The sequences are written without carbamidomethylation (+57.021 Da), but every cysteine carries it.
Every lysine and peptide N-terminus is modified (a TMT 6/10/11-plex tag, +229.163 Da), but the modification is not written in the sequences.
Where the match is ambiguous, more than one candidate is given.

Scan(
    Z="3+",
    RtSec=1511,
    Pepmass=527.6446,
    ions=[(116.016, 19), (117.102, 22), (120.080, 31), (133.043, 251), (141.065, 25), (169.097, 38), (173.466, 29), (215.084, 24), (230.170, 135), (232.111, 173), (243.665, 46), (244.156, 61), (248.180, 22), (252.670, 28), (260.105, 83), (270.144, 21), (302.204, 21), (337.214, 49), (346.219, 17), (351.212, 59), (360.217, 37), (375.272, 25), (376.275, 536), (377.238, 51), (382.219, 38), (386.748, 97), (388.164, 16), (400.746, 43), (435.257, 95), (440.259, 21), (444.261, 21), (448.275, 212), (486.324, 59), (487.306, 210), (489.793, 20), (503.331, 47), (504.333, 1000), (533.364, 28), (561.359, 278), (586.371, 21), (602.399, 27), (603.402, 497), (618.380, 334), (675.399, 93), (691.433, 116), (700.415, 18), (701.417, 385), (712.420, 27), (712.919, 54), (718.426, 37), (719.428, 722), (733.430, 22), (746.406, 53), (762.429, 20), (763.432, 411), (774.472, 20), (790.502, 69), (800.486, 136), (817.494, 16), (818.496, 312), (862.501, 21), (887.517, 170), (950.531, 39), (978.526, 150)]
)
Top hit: FAIGTVCVQK
Assignment confidence: 0.99
Mods: only the fixed ones | Formula: C66[13C]8H123N15[15N]2O18S | Mass error: -2.7 ppm | Cleavages seen: 9 of 9 | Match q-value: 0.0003 | Protein match: Translation initiation factor RLI1 (RLI1, G0SEV9) | Organism: Chaetomium thermophilum | Precursor neutral mass: 1579.912 Da | Stretches of unproven order: none
Peaks accounted for: 376.275 y1; 504.333 y2; 252.670 y2 2+; 603.402 y3; 302.204 y3 2+; 763.432 y4; 382.219 y4 2+; 862.501 y5; 377.238 b1; 448.275 b2; 561.359 b3; 618.380 b4; 719.428 b5; 818.496 b6; 978.526 b7; 486.324 y2-H2O; 487.306 y2-NH3; 244.156 y2-NH3 2+; 586.371 y3-NH3; 746.406 y4-NH3; 701.417 b5-H2O; 800.486 b6-H2O; 533.364 a3; 691.433 a5; 790.502 a6; 950.531 a7; 232.111 int(VC-CO); 260.105 int(VC); 388.164 int(CVQ); 120.080 immonium F; 133.043 immonium C(cam); 230.170 cleaved tag

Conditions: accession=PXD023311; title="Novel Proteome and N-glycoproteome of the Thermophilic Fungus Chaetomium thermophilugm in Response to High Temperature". Organism of origin: Thermochaetoides thermophila. Recorded for this sample: strain: CGMCC 3.17990; material: mycelium; medium: CCM medium; time: 3 days growth; temperature: 30, 50 and 55 °C mixed in one TMT set; fraction: 11. The sample was digested using trypsin. Instrument = Q Exactive Plus; fragmentation = HCD.